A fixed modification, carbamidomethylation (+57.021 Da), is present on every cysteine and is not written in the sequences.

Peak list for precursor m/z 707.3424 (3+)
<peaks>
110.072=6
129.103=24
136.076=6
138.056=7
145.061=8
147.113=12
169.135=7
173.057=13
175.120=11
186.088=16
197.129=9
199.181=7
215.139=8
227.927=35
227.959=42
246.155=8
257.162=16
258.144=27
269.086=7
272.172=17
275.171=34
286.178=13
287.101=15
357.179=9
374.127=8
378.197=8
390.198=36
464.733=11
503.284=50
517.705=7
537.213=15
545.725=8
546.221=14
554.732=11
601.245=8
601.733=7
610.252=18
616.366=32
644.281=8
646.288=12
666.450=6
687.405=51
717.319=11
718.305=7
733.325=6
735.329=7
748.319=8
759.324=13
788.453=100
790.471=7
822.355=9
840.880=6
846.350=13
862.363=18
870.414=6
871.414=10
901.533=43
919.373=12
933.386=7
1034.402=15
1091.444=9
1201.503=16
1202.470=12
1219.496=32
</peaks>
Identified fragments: 129.10 (y1-H2O), 145.06 (a2), 147.11 (y1), 173.06 (b2), 186.09 (internal GQ), 197.13 (internal IT-H2O), 215.14 (internal IT), 257.16 (y2-H2O), 258.14 (y2-NH3), 269.09 (b3-H2O), 275.17 (y2), 286.18 (internal ITA), 287.10 (b3), 357.18 (internal LDQ), 374.13 (b4), 390.20 (y3), 503.28 (y4), 517.71 (b11(2+)), 537.21 (b12-H2O(2+)), 546.22 (b12(2+)), 601.25 (b13-H2O(2+)), 601.73 (b13-NH3(2+)), 610.25 (b13(2+)), 616.37 (y5), 646.29 (b7), 687.41 (y6), 717.32 (b15(2+)), 733.33 (b8), 788.45 (y7), 862.36 (b9), 901.53 (y8), 919.37 (b10), 1034.40 (b11), 1091.44 (b12), 1202.47 (b13-NH3), 1219.50 (b13)
Putative peptide: DGNSSKGSEGDGQITAILDQK
Posterior probability: 0.99
Modifications: none; Elemental formula: C85H142N26O37; Bonds covered: 17 of 20; Observed mass: 2119.005 Da; Order not fixed by the main ion series: D1-G2, S5-G7

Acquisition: Species in the dataset: Mus musculus and Heterocephalus glaber. Protease for the digest: trypsin. Data were collected with HCD fragmentation on Orbitrap Exploris 480.